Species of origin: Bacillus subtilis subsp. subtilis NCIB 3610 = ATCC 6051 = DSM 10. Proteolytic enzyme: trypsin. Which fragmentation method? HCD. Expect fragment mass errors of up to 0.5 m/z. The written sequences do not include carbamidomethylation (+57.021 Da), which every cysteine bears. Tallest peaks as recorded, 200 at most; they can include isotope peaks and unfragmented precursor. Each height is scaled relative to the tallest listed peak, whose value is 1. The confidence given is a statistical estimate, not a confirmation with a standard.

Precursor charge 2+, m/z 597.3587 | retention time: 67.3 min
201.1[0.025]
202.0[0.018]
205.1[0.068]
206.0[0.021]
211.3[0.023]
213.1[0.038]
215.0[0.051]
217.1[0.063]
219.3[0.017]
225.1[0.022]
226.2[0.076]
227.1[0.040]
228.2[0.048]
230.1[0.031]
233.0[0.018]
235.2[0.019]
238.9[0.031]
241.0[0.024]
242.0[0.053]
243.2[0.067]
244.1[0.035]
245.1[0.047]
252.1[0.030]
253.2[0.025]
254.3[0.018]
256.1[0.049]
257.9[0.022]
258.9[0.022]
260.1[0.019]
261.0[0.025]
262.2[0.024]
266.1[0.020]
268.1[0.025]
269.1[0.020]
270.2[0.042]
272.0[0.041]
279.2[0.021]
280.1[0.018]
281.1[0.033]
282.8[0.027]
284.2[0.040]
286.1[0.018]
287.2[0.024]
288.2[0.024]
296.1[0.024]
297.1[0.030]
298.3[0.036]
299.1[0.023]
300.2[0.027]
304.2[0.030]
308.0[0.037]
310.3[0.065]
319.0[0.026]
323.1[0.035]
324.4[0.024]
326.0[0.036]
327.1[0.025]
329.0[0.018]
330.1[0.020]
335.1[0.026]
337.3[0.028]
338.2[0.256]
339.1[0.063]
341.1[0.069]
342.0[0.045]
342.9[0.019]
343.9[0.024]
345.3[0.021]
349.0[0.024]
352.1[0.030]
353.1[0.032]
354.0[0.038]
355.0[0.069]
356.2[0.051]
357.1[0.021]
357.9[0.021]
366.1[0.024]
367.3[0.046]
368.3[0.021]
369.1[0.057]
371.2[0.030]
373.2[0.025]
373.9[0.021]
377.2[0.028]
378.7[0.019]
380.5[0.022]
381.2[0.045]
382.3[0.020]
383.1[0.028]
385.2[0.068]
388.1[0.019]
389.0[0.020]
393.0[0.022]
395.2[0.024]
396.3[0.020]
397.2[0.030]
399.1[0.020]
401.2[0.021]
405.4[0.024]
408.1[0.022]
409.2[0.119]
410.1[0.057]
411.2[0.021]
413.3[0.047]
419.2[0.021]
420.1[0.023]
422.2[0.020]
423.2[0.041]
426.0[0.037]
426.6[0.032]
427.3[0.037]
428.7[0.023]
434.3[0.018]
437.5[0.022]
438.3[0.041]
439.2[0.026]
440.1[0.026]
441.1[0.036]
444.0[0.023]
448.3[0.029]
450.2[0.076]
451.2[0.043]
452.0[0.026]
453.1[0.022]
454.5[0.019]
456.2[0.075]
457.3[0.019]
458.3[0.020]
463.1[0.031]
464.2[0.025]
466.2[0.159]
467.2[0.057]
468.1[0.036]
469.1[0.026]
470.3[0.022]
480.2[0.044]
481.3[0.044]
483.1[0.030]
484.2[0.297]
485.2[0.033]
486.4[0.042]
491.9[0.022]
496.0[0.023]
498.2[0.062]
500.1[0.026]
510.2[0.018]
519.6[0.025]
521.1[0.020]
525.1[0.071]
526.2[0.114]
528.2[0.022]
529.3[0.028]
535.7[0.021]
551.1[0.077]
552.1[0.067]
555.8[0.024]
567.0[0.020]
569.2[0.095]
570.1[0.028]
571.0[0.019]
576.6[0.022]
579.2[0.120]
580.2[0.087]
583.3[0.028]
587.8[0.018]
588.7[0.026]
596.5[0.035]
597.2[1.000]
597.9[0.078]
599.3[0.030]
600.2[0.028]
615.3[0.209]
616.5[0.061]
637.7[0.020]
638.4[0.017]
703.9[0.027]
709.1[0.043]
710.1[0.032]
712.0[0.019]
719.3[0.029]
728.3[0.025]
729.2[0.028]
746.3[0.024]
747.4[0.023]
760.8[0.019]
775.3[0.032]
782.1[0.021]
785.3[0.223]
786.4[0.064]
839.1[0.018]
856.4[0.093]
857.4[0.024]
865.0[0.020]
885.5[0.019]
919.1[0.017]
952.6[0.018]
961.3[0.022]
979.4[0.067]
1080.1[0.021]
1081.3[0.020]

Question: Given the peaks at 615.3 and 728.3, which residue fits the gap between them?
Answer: Taking the difference yields 113.0, in agreement with leucine or isoleucine (L/I), residue mass 113.1.

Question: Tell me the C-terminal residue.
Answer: Arginine, written R.

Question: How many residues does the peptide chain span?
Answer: It contains 11 residues.

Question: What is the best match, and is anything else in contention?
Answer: [Gln->pyro-Glu]-QILAGIMPVIR (99%)

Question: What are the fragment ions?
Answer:
288.2 y2
338.2 b3
381.2 a4
409.2 b4
466.2 b5
484.2 y4
579.2 b6
615.3 y5
728.3 y6
785.3 y7
786.4 y7 13C
856.4 y8
857.4 y8 13C